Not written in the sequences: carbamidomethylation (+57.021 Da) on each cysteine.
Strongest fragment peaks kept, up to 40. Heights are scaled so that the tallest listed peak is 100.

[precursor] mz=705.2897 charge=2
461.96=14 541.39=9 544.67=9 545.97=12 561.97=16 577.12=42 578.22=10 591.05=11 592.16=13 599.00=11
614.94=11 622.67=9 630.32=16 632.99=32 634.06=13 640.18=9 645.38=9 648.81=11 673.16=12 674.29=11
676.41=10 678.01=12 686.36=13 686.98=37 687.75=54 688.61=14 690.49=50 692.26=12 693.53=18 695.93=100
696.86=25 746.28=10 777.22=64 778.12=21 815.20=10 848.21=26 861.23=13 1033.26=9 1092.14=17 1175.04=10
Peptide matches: {"GMEDEASIDDEAK": "99%"}
Modifications: none | Chemical formula: C55H88N14O27S | Share of listed intensity explained: 54% | Protein: Uncharacterized protein (KP509_34G032800, A0A8T2QK43)
What each peak is:
461.96=14[y4] 541.39=9[?] 544.67=9[?] 545.97=12[?] 561.97=16[b5] 577.12=42[y5] 578.22=10[y5 iso1] 591.05=11[?] 592.16=13[?] 599.00=11[?]
614.94=11[b6-H2O] 622.67=9[?] 630.32=16[?] 632.99=32[b6] 634.06=13[b6 iso1] 640.18=9[?] 645.38=9[?] 648.81=11[?] 673.16=12[y6-NH3] 674.29=11[?]
676.41=10[?] 678.01=12[?] 686.36=13[?] 686.98=37[?] 687.75=54[?] 688.61=14[?] 690.49=50[y6] 692.26=12[?] 693.53=18[?] 695.93=100[p-H2O++]
696.86=25[?] 746.28=10[?] 777.22=64[y7] 778.12=21[y7 iso1] 815.20=10[b8-H2O] 848.21=26[y8] 861.23=13[?] 1033.26=9[?] 1092.14=17[y10] 1175.04=10[?]

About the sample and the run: The sample is from Ceratopteris richardii. Experimental condition: run type: fraction series; material: frond extract; extract: native extract, size exclusion chromatography. Peptides were generated by digestion with trypsin. Data acquired on Orbitrap Fusion. MS2 resolution: low (0.5 m/z tolerance).